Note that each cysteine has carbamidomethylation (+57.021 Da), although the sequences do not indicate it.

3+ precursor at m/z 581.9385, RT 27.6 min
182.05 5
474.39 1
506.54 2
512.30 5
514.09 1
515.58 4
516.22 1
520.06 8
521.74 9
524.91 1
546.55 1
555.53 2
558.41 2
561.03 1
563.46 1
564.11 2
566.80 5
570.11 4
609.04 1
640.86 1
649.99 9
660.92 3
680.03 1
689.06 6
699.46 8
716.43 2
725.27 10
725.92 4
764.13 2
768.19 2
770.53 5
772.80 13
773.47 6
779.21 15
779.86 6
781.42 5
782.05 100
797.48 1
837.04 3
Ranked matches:
1. ADCVIHTHKEEELY, confident
Monoisotopic mass: 1742.7934 Da
Precursor mass error: +0.2 ppm
Share of listed intensity explained: 73%
Backbone bonds with an ion: 7 of 13
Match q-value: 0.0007
Order not shown by the fragments: I5-E11
Ions assigned:
* 182.05 = y1
* 520.06 = y12³⁺
* 521.74 = b13³⁺
* 558.41 = y13³⁺
* 649.99 = y10²⁺
* 660.92 = b11²⁺
* 699.46 = y11²⁺
* 725.27 = b12²⁺
* 770.53 = y12-H2O²⁺
* 772.80 = b13-H2O²⁺
* 779.21 = y12²⁺ or b7-H2O
* 782.05 = b13²⁺
* 837.04 = y13²⁺

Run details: Material from Oryza sativa was analysed. The sample: material: undifferentiated cultured cells; extract: tryptic digest; fraction: SCX flow-through. The enzyme used for digestion was trypsin. Tandem mass spectra were obtained on LTQ Orbitrap by means of CID fragmentation. Fragments were measured at unit resolution, so match them within 0.5 m/z.